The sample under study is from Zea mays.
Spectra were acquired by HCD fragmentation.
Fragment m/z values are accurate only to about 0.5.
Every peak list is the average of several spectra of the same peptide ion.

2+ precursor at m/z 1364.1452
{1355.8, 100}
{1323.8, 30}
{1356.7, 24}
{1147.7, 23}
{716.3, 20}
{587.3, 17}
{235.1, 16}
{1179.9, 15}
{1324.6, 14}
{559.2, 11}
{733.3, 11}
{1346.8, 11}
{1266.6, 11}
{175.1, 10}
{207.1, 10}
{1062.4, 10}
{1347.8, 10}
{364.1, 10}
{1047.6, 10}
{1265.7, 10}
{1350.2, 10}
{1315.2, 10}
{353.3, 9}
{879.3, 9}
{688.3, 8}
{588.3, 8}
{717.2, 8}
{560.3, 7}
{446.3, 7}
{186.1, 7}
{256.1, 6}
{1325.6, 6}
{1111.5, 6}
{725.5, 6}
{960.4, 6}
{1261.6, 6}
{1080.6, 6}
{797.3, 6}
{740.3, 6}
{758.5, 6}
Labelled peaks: 175.1 -> y1+ | 353.3 -> b3-NH3+ | 446.3 -> y4+ | 587.3 -> b5-NH3+ | 588.3 -> b5-NH3+ isotope | 716.3 -> b6-NH3+ | 717.2 -> b6-NH3+ isotope | 733.3 -> b6+ | 740.3 -> y6+ | 797.3 -> y7+ | 879.3 -> b7-NH3+ | 1062.4 -> y19++ | 1080.6 -> b9-NH3+ | 1111.5 -> y10+ | 1179.9 -> y21++
Sequence: QLQPHEYNSGTFTLSNLGM(+15.99)FGVDR
Confidence in the match: 90%
Molecular formula: C119H179N33O39S; Bonds covered: 8 of 23; Residues whose order the peaks leave open: Q1-Q3, P4-H5, Y7-L14, S15-L17, M19-F20, G21-D23